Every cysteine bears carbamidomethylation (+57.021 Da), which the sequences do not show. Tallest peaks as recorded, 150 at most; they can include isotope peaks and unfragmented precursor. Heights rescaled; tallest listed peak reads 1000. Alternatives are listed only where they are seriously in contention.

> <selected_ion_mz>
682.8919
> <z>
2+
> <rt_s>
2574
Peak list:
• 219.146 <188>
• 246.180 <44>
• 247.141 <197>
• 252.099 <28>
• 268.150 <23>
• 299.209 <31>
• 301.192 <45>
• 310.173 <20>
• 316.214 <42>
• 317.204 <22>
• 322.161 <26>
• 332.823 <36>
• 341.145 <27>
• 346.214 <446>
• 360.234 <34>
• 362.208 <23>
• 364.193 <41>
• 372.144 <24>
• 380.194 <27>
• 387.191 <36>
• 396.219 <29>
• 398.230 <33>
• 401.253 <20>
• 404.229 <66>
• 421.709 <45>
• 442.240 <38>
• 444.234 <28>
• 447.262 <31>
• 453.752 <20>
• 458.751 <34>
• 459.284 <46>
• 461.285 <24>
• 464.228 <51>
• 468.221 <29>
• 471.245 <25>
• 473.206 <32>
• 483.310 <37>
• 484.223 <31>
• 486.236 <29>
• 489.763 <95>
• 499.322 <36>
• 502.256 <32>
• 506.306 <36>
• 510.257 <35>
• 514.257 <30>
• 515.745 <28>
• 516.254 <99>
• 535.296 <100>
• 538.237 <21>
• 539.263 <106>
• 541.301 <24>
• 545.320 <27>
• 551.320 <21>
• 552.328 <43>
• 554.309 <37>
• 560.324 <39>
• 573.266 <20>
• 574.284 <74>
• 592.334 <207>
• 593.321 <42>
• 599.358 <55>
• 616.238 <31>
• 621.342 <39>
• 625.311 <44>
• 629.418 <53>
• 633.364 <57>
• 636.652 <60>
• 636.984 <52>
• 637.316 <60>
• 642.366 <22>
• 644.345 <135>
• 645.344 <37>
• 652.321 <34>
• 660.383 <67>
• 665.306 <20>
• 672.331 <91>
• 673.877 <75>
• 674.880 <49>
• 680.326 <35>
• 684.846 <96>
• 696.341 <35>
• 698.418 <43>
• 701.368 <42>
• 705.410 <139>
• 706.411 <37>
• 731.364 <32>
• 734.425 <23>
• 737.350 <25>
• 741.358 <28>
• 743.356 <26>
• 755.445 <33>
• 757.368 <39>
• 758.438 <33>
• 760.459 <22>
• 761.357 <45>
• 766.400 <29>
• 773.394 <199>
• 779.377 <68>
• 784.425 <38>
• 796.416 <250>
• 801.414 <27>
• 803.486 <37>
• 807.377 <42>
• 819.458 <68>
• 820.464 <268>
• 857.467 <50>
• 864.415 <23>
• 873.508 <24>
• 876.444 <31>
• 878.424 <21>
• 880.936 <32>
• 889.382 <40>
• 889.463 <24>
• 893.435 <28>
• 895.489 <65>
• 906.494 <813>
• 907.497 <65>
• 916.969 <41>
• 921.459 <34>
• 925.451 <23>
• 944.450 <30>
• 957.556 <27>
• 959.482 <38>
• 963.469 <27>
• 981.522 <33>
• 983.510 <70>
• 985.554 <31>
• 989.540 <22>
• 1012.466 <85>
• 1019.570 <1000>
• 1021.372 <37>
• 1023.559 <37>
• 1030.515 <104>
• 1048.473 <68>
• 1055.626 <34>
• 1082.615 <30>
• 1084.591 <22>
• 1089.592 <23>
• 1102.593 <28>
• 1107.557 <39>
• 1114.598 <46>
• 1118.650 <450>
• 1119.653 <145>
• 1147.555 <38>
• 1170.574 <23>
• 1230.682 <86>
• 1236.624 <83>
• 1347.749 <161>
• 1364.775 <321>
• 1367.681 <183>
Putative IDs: {"VFVLSNLTSSAVK": "high"}
Modifications: none
Molecular formula: C62H105N15O19
Theoretical neutral mass: 1363.7711 Da
Precursor mass error: -1.4 ppm
Protein match: Glycosidase (SAMN05444388_101741, A0A1M5H8C1)
Position in protein: 410-422
Precursor neutral mass: 1363.769 Da
Peak annotations:
- 219.146: a2
- 246.180: y2
- 247.141: b2
- 299.209: y3-H2O
- 346.214: b3
- 447.262: internal FVLS
- 453.752: y9(2+)
- 551.320: y11-NH3(2+)
- 592.334: y6
- 633.364: y12(2+)
- 642.366: b6-H2O
- 660.383: b6
- 673.877: prec-H2O(2+)
- 705.410: y7
- 706.411: y7 13C
- 755.445: b7-H2O
- 819.458: y8
- 857.467: b8-NH3
- 889.463: y9-NH3
- 906.494: y9
- 907.497: y9 13C
- 1019.570: y10
- 1102.593: b11-NH3
- 1118.650: y11
- 1119.653: y11 13C
- 1364.775: prec

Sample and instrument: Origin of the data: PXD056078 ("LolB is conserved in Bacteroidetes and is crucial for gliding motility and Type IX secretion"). Sampled organism(s): Flavobacterium johnsoniae. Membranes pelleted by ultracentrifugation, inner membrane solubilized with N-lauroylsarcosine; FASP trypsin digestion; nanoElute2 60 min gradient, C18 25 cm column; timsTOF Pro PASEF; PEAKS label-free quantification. Protein digestion was performed with trypsin. Source instrument: timsTOF Pro.